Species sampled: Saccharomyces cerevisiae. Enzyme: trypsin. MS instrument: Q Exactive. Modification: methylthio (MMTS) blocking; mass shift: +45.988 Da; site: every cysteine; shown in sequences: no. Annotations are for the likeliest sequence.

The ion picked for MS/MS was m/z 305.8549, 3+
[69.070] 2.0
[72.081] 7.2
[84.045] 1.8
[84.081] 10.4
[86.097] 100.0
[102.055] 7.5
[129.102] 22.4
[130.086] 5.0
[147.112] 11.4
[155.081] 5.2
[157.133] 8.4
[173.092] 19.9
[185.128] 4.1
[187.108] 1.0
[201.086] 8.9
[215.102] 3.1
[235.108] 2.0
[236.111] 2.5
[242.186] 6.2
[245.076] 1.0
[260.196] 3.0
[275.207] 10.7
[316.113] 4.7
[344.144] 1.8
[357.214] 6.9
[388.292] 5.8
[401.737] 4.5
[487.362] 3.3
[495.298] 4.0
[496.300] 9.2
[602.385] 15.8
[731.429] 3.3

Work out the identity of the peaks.
- L/I immonium, 86.10
- y1-H2O, 129.10
- int(AE-CO), 173.09
- y5, 602.39
- y1, 147.11
- y2, 275.21
- K-NH3 immonium, 84.08
- int(AE), 201.09
- a2, 157.13
- E immonium, 102.06
- V immonium, 72.08
- y6-H2O^2+, 357.21
- int(LK), 242.19
- y3, 388.29
- y1-NH3, 130.09
- int(AED), 316.11
- y7^2+, 401.74
- b2, 185.13
- y4, 487.36
- y6, 731.43
- int(DV), 215.10
- int(EDV), 344.14
- E-H2O immonium, 84.05
- int(ED), 245.08
- int(DV-CO), 187.11

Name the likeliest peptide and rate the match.
LAEDVLKK
Posterior probability: 99%

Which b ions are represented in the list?
b2.

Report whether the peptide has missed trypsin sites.
missed=1; after K7.